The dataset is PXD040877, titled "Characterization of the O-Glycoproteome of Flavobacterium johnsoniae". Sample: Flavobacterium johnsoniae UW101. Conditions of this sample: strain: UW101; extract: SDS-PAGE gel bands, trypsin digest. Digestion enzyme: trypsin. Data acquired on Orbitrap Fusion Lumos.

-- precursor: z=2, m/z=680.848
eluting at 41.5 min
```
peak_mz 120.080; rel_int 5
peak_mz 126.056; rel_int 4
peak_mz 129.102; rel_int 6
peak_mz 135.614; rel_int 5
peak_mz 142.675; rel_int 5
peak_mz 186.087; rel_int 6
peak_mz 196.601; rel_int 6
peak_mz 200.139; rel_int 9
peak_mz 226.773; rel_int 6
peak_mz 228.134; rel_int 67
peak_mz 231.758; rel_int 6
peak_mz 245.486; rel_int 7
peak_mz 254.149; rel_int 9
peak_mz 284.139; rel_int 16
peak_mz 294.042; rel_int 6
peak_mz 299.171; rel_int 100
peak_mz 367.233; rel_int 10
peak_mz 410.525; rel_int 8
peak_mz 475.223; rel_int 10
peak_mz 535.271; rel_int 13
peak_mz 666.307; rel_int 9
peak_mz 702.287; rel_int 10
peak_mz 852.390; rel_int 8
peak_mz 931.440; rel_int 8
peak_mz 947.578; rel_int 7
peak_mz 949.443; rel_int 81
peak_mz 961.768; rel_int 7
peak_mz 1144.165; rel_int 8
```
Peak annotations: y5 at 535.271 | y6 +M at 666.307 | y7 +W at 852.390 | y8 +P at 949.443 | y8^2 at 475.223 | b2 +IN at 228.134 | b3 +A at 299.171 | y1-H2O at 129.102 | y8-H2O at 931.440 | a2 at 200.139 | int NA at 186.087 | int PW at 284.139 | int PWMSAE at 702.287
Top hit: INALPWMSAETK (near certain, 99%)
PTMs: none
Chemical formula: C61H97N15O18S
Backbone bonds with an ion: 6 of 11
Protein: PgPepO oligopeptidase peptidase family M13 (Fjoh_0959, A5FLC8)
Residues: 409-420
Organism: Flavobacterium johnsoniae
Measured neutral mass: 1359.681 Da